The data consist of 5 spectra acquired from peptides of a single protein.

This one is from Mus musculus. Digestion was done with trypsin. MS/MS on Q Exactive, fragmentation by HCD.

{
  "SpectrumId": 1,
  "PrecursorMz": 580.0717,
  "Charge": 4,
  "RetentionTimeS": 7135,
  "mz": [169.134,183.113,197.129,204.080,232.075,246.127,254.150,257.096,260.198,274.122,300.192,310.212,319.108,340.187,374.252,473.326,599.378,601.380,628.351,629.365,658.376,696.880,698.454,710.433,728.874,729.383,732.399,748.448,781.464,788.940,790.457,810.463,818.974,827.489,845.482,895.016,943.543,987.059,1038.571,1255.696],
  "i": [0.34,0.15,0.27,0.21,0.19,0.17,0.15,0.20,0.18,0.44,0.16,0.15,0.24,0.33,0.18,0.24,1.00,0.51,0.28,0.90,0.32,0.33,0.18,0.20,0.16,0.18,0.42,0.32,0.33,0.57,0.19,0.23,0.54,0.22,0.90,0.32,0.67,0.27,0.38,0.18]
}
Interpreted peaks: 169.134 -> internal PV-CO; 197.129 -> internal PV; 204.080 -> internal C(cam)A-CO; 232.075 -> internal C(cam)A; 246.127 -> a2; 274.122 -> b2; 310.212 -> internal PVL; 319.108 -> internal C(cam)AS; 374.252 -> y3; 601.380 -> y5; 628.351 -> y10++; 629.365 -> y16+++; 658.376 -> y17+++; 696.880 -> y11++; 728.874 -> b13++; 732.399 -> y12++; 748.448 -> y6; 788.940 -> y13++; 845.482 -> y14++; 895.016 -> y15++; 943.543 -> y16++; 987.059 -> y17++; 1255.696 -> y10
Putative peptide: LC(cam)ASPVLLAHHEQLFQVARK [0.99]
Apparently also in the isolation window: VGLNRVAAQEVPIEIK, 3+, precursor 579.34. Ions: 260.198 -> y2; 599.378 -> y5; 710.433 -> b7; 781.464 -> b8; 827.489 -> y7; 1038.571 -> b10

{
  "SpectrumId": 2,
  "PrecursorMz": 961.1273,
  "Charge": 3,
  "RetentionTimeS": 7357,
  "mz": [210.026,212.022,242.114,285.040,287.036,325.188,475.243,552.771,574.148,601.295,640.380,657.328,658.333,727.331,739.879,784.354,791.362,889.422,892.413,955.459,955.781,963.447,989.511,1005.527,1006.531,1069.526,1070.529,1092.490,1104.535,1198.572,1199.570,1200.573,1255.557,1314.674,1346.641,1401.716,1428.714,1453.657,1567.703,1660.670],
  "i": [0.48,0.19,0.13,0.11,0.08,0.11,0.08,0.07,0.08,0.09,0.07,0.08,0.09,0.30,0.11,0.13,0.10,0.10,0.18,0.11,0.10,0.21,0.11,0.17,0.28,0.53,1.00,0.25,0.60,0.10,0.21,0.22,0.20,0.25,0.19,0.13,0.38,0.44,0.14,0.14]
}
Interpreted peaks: 325.188 -> internal PIN; 475.243 -> y3; 552.771 -> b10++; 601.295 -> b11++; 640.380 -> b6; 727.331 -> y12++; 784.354 -> y13++; 791.362 -> y6; 889.422 -> y15++; 892.413 -> y7; 955.459 -> parent-NH3+++; 963.447 -> y8; 989.511 -> b9; 1092.490 -> y9; 1104.535 -> b10; 1255.557 -> y10; 1314.674 -> b12; 1428.714 -> b13; 1453.657 -> y12; 1567.703 -> y13
Putative peptide: VRAAEIGYEDPINPTYEATNAMYHR [0.99]

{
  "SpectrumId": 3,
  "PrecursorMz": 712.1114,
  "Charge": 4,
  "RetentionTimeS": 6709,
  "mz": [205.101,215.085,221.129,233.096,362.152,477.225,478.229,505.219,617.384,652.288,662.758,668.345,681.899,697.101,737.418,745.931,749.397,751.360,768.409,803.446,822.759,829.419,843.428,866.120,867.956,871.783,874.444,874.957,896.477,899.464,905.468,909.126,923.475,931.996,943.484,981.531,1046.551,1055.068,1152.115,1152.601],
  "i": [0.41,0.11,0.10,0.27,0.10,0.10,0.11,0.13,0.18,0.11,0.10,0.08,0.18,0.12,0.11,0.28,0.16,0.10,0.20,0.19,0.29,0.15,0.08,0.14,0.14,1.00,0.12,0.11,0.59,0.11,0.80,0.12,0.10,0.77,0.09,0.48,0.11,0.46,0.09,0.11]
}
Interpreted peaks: 205.101 -> a2; 215.085 -> b2-H2O; 233.096 -> b2; 362.152 -> b3-H2O; 505.219 -> internal FYGH; 617.384 -> y10++; 681.899 -> y11++; 737.418 -> y12-NH3++; 745.931 -> y12++; 749.397 -> y19+++; 768.409 -> y20+++; 803.446 -> y13++; 822.759 -> y21+++; 867.956 -> y14++; 871.783 -> y22+++; 896.477 -> y15++; 905.468 -> y23+++; 923.475 -> y16-NH3++; 931.996 -> y16++; 981.531 -> y17++; 1046.551 -> y18-NH3++; 1055.068 -> y18++; 1152.115 -> y20++
Putative peptide: MTFYGHFVAGEDQESIRPLIRHNK [0.99]

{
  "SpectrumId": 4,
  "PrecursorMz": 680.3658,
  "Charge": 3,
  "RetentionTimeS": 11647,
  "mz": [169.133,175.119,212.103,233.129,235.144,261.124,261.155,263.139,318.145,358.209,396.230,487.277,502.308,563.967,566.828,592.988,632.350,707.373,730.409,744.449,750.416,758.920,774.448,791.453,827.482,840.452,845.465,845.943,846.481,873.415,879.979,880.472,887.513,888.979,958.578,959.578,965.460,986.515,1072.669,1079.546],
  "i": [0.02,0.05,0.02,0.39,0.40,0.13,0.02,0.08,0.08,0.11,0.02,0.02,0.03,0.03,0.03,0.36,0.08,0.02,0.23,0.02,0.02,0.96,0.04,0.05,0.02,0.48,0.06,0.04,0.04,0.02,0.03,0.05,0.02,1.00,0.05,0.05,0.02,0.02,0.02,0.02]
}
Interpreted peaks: 175.119 -> y1; 233.129 -> internal PY-CO; 235.144 -> a2; 261.124 -> internal PY; 263.139 -> b2; 318.145 -> internal PYG; 396.230 -> y6++; 502.308 -> y8++; 566.828 -> y9++; 592.988 -> y15+++; 632.350 -> y10++; 730.409 -> y12++; 758.920 -> y13++; 791.453 -> y6; 840.452 -> y14++; 879.979 -> y15-H2O++; 880.472 -> y15-NH3++; 887.513 -> y7-NH3; 888.979 -> y15++
Putative peptide: YVPYGPVMEVLPYLSRR [0.99]

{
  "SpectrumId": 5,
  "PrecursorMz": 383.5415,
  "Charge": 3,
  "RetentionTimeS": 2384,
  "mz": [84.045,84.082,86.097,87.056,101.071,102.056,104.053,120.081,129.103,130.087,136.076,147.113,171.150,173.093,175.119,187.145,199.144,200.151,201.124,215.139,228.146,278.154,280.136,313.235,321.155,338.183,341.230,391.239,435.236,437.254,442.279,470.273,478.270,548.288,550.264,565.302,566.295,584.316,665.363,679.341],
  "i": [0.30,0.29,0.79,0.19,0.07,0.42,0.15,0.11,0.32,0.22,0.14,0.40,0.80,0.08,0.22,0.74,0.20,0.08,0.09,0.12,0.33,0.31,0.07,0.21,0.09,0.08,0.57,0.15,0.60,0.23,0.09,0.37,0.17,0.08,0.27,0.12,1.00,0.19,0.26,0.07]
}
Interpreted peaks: 84.045 -> imm E-H2O; 84.082 -> imm K-NH3; 86.097 -> imm L/I; 87.056 -> imm N; 102.056 -> imm E; 104.053 -> imm M; 129.103 -> y1-H2O; 130.087 -> y1-NH3; 147.113 -> y1; 200.151 -> a2; 201.124 -> internal SI; 228.146 -> b2; 278.154 -> y2; 313.235 -> a3; 341.230 -> b3; 391.239 -> y3; 442.279 -> a4; 470.273 -> b4; 478.270 -> y4; 565.302 -> y5; 584.316 -> b5; 679.341 -> y6
Putative peptide: RALENSSIMK [0.99]

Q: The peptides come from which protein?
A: Proline dehydrogenase 1, mitochondrial (Prodh, Q9WU79).

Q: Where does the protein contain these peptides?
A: LCASPVLLAHHEQLFQVARK (78-97), MTFYGHFVAGEDQESIRPLIRHNK (110-133), VRAAEIGYEDPINPTYEATNAMYHR (451-475), YVPYGPVMEVLPYLSRR (547-563), RALENSSIMK (563-572).

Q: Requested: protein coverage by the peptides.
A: Sequence coverage: 95/599 residues, 16%.